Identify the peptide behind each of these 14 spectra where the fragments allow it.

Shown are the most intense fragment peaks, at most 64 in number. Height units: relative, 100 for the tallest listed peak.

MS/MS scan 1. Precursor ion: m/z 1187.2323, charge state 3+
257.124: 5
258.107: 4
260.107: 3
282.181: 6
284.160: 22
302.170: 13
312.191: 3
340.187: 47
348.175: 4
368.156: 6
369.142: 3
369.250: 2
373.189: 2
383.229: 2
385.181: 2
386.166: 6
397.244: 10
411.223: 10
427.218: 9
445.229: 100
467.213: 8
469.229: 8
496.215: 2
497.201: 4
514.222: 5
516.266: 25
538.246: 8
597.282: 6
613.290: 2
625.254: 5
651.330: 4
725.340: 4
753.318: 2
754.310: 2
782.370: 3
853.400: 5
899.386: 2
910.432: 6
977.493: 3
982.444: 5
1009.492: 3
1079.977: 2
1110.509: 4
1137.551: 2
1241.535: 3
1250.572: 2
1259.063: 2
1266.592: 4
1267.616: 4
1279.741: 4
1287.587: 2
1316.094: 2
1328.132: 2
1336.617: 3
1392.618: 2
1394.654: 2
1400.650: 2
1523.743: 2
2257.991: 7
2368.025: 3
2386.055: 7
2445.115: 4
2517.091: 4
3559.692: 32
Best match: no peptide assigned

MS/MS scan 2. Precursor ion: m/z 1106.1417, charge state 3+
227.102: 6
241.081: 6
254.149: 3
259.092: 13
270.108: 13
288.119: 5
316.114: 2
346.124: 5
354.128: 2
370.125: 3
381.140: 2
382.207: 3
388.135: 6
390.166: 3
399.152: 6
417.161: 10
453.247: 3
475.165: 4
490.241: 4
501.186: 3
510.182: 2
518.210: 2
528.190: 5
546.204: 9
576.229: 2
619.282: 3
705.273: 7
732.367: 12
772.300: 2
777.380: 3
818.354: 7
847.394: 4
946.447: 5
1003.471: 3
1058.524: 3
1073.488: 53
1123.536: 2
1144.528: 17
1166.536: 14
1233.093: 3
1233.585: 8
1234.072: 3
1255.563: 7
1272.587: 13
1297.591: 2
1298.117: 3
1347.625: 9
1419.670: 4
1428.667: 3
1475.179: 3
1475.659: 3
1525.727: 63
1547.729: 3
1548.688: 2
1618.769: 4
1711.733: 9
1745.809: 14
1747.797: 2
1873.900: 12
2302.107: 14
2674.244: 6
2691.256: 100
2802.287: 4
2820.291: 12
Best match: none found

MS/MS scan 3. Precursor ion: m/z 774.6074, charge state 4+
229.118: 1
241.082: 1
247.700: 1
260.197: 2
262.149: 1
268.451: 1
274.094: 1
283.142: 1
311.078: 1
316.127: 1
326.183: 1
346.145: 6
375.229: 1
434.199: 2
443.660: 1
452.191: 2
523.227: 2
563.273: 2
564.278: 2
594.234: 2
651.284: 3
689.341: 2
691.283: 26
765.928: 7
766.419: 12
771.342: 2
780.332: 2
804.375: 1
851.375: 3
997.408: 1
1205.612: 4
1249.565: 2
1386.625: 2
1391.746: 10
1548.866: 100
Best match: [Carbamidomethyl]-HQEAQEAC[Carbamidomethyl]SSQGLILHGSGMLLPC[Carbamidomethyl]GSDR [30%]; else H[Carbamidomethyl]QEAQEAC[Carbamidomethyl]SSQGLILHGSGMLLPC[Carbamidomethyl]GSDR [5%]; else other [65%]
Interpreted peaks under the best match: 434.199 [y4]; 594.234 [y5]; 691.283 [y6]; 346.145 [y6^2+]; 804.375 [y7]; 1249.565 [y12]; 1386.625 [y13]; 452.191 [b3]; 523.227 [b4]; 651.284 [b5]; 780.332 [b6]; 851.375 [b7]

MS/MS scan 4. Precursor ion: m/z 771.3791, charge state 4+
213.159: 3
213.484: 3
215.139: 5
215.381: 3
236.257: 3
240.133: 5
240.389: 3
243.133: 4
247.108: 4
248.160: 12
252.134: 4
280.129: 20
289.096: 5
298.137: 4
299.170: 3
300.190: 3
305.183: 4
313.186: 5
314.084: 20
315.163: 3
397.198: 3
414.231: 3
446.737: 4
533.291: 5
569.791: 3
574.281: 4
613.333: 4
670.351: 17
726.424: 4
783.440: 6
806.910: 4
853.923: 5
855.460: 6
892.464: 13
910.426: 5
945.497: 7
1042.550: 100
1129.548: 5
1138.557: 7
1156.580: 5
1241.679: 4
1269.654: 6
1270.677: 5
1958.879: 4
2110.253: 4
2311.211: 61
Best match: [Carbamidomethyl]-EKVAQLEAQC[Carbamidomethyl]QEPC[Carbamidomethyl]KDTVQIHDITGK [25%]; else EK[Carbamidomethyl]VAQLEAQC[Carbamidomethyl]QEPC[Carbamidomethyl]KDTVQIHDITGK [10%]; else E[Carbamidomethyl]KVAQLEAQC[Carbamidomethyl]QEPC[Carbamidomethyl]KDTVQIHDITGK [5%]; else other [60%]
Interpreted peaks under the best match: 305.183 [y3]; 533.291 [y5]; 670.351 [y6]; 783.440 [y7]; 315.163 [b2]; 414.231 [b3]; 613.333 [b5]; 726.424 [b6]; 855.460 [b7]; 298.137 [b2-NH3]

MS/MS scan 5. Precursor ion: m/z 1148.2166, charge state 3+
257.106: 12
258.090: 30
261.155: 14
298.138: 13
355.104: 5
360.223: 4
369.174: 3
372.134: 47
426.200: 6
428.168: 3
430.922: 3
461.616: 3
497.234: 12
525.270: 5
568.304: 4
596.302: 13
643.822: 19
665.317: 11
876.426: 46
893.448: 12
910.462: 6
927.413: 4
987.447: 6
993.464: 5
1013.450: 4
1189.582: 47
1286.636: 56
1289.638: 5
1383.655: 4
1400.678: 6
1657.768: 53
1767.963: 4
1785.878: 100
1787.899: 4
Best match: no confident match

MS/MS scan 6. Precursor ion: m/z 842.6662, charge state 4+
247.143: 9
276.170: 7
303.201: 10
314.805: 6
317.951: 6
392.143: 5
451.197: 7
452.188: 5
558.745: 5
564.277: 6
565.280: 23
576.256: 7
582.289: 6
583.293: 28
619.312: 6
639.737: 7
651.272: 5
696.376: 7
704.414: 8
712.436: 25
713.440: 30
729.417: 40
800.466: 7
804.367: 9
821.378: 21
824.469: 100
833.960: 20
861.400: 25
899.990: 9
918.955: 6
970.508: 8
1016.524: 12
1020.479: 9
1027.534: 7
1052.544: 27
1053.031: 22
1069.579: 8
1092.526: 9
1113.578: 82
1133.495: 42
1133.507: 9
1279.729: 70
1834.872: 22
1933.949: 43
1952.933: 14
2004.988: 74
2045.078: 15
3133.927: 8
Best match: AFNNKGDGPYSLVAVINSAQDAPSEAPTEVGVK with a sodium ion in place of a proton (+21.982 Da) (unlocalised) [40%]; else other [60%]
Interpreted peaks: 303.201 [y3]; 729.417 [y7]; 800.466 [y8]; 1016.524 [y10]; 1113.578 [y11]; 861.400 [y17^2+]; 1834.872 [y18]; 1933.949 [y19]; 2004.988 [y20]; 1052.544 [y21^2+]; 804.367 [b8]; 576.256 [b11^2+]; 1092.526 [b21^2+]; 1133.507 [b11-H2O]

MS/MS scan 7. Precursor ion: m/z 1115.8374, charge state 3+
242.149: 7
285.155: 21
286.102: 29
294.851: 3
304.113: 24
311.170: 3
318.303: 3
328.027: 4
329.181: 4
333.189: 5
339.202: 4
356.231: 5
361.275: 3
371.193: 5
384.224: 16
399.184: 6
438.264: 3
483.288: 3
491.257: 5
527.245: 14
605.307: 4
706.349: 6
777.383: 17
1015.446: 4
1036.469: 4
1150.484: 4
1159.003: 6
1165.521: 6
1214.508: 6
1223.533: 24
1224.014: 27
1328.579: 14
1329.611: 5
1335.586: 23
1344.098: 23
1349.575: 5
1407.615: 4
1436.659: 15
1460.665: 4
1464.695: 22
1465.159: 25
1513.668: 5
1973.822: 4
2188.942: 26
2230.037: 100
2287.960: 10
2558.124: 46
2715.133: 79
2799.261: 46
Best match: SESIGALQ[Deamidated]IEQSEESDQGKYEC[Carbamidomethyl]VATNSAGTR [80%]; else SESIGALQIEQ[Deamidated]SEESDQGKYEC[Carbamidomethyl]VATNSAGTR [5%]; else other [15%]
Interpreted peaks under the best match: 333.189 [y3]; 491.257 [y5]; 605.307 [y6]; 706.349 [y7]; 777.383 [y8]; 1036.469 [y10]; 1165.521 [y11]; 1328.579 [y12]; 2188.942 [y20]; 1159.003 [y21^2+]; 1223.533 [y22^2+]; 1436.659 [y26^2+]; 1465.159 [y27^2+]; 304.113 [b3]; 1150.484 [y21-NH3^2+]; 1214.508 [y22-H2O^2+]; 1335.586 [y24-H2O^2+]; 286.102 [b3-H2O]; 399.184 [b4-H2O]; 527.245 [b6-H2O]; 242.149 [int. IGA]; 329.181 [int. SIGA]; 371.193 [int. IEQ]

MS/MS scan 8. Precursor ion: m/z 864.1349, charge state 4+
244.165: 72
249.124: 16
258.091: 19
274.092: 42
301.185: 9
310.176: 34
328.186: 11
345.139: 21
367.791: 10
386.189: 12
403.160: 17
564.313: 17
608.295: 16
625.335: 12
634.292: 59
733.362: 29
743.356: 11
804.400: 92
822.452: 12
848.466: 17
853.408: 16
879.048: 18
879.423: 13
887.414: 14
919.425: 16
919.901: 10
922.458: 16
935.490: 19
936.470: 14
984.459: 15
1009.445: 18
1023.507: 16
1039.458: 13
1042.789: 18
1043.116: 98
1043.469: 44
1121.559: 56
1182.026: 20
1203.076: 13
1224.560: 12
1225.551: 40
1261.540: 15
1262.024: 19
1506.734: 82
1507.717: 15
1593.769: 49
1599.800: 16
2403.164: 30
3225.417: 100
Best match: EVVTDQFLC[Carbamidomethyl]SGTQEDESPC[Carbamidomethyl]KGESGGAVFLER + a sodium ion in place of a proton (+21.982 Da) (site open) [40%]; else other [60%]
Interpreted peaks: 564.313 [y4]; 848.466 [y8]; 935.490 [y9]; 1121.559 [y11]; 625.335 [y12^2+]; 1506.734 [y14]; 1593.769 [y15]; 919.425 [y17^2+]; 1261.540 [y23^2+]; 879.048 [y24^3+]; 1042.789 [y28^3+]; 3225.417 [y29]; 328.186 [b3]; 853.408 [y16-NH3^2+]; 310.176 [b3-H2O]; 345.139 [int. TDQ]

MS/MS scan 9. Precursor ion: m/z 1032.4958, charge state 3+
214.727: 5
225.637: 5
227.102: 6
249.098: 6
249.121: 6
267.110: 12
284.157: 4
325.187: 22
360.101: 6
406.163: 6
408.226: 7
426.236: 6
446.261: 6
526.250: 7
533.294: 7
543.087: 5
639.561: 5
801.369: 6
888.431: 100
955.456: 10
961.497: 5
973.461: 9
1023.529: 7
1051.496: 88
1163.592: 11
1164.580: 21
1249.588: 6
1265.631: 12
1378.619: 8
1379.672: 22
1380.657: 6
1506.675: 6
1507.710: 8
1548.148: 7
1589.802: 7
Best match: EEDKGFGPIFEEQPINTIYPEESLEGK [90%]
Chemical formula: C139H207N31O49
Explained intensity: 75%
Interpreted peaks: 446.261 [y4]; 533.294 [y5]; 888.431 [y8]; 1051.496 [y9]; 526.250 [y9^2+]; 1164.580 [y10]; 1265.631 [y11]; 1379.672 [y12]; 1589.802 [y14]; 973.461 [b9]; 1378.619 [b12]; 1506.675 [b13]; 955.456 [b9-H2O]; 227.102 [int. PE]; 325.187 [int. PIN]; 406.163 [int. FEE]; 426.236 [int. PINT]

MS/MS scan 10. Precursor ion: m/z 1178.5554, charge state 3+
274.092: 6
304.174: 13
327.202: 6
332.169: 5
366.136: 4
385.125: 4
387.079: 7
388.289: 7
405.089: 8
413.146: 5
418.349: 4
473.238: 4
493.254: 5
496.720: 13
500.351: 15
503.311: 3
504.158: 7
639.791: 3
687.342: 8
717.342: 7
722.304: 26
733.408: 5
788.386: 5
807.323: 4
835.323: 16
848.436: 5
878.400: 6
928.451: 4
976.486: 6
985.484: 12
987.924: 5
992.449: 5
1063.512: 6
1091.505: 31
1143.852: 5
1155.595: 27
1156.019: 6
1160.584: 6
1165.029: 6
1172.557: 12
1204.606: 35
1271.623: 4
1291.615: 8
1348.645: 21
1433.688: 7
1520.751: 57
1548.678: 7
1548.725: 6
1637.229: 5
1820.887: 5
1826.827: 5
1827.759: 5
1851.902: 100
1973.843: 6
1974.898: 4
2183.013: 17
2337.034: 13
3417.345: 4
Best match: YASERN[Deamidated]GVNVISGPIFDYDYDGLHDTEDKIK via the M+2 peak [90%]
Chemical formula: C156H231N39O55
Explained intensity: 42%
Interpreted peaks: 388.289 [y3]; 503.311 [y4]; 733.408 [y6]; 848.436 [y7]; 985.484 [y8]; 493.254 [y8^2+]; 1155.595 [y10]; 1433.688 [y12]; 717.342 [y12^2+]; 1548.725 [y13]; 1826.827 [y15]; 1973.843 [y16]; 722.304 [b6]; 878.400 [b8]; 992.449 [b9]; 496.720 [b9^2+]; 1091.505 [b10]; 1204.606 [b11]; 1291.615 [b12]; 1348.645 [b13]; 1820.887 [b17]; 1156.019 [y20-NH3^2+]; 1063.512 [a10]; 327.202 [int. NVI]; 473.238 [int. PIFD]

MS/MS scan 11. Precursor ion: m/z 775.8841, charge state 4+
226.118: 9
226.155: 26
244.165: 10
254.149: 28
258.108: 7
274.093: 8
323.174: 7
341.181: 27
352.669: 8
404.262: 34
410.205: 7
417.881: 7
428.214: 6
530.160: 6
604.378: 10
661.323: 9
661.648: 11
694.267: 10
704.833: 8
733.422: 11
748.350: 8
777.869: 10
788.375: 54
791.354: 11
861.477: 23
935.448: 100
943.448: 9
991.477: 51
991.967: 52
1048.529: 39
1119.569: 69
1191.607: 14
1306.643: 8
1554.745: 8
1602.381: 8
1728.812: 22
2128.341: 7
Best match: KLSENTDFLAPGVSSFTDSN[Deamidated]QQESITKR [55%]; else KLSENTDFLAPGVSSFTDSNQ[Deamidated]QESITKR [30%]; else other [15%]
Interpreted peaks under the best match: 404.262 [y3]; 604.378 [y5]; 733.422 [y6]; 861.477 [y7]; 1191.607 [y10]; 1306.643 [y11]; 1554.745 [y13]; 777.869 [y13^2+]; 1728.812 [y15]; 991.477 [y18^2+]; 661.323 [y18^3+]; 788.375 [b7]; 935.448 [b8]; 1048.529 [b9]; 1119.569 [b10]; 226.118 [int. APG]; 254.149 [int. PGV]; 258.108 [int. QE]; 341.181 [int. PGVS]; 428.214 [int. PGVSS]

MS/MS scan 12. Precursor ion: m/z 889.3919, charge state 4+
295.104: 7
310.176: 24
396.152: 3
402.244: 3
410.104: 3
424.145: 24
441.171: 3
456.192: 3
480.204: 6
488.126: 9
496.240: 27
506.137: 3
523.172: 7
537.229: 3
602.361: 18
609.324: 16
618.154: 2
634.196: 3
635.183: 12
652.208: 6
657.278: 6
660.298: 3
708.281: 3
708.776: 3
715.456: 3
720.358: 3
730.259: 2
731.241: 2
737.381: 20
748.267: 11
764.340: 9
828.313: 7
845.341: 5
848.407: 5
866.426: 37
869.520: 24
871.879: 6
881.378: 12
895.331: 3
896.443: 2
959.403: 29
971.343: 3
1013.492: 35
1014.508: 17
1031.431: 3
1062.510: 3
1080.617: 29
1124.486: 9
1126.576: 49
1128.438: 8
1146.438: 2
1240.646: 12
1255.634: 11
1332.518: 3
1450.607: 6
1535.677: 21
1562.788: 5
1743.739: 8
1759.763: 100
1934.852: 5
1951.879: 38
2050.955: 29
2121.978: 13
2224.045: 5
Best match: QC[Carbamidomethyl]RPN[Deamidated]GMWDGETAVC[Carbamidomethyl]DNGAGHC[Carbamidomethyl]PNPGISLGAVR [95%]
Chemical formula: C144H224N48O50S4
Explained intensity: 28%
Interpreted peaks: 402.244 [y4]; 602.361 [y6]; 715.456 [y7]; 869.520 [y9]; 1080.617 [y11]; 1240.646 [y12]; 1562.788 [y16]; 896.443 [y18^2+]; 1951.879 [y19]; 2050.955 [y20]; 2121.978 [y21]; 657.278 [b5]; 845.341 [b7]; 1031.431 [b8]; 1146.438 [b9]; 1332.518 [b11]; 1934.852 [y19-NH3]; 828.313 [b7-NH3]; 1128.438 [b9-H2O]; 708.281 [b12-H2O^2+]; 708.776 [b12-NH3^2+]

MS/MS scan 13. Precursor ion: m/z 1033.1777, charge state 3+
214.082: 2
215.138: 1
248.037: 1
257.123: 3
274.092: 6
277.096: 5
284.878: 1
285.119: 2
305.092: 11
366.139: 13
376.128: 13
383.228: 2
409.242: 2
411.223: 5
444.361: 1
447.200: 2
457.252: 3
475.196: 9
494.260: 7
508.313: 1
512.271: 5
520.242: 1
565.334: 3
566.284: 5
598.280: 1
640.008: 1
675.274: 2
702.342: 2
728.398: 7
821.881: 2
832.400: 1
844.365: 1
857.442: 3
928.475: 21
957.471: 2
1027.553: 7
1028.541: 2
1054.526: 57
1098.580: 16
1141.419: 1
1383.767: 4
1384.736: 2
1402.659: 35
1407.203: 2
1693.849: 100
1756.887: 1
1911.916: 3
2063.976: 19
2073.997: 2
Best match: not identified

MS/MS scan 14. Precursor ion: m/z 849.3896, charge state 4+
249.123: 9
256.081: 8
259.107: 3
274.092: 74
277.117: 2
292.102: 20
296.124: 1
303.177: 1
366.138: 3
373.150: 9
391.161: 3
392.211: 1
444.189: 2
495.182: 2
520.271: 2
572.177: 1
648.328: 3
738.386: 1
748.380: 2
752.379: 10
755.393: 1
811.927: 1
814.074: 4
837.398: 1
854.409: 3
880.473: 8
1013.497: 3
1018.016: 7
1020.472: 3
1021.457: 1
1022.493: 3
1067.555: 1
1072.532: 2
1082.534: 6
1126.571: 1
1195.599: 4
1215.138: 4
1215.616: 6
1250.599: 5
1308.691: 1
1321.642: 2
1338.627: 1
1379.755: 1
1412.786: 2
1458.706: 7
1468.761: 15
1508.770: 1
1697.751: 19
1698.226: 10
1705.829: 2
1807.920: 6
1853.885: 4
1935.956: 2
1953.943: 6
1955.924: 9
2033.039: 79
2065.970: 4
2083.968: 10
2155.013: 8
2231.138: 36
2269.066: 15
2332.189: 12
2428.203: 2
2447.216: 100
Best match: no confident match

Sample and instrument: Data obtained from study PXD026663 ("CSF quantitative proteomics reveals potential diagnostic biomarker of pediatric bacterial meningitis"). Origin (species): Homo sapiens. Cleaved with trypsin. MS used: Q Exactive. Charge deconvolution was applied to those fragments whose charge was readable.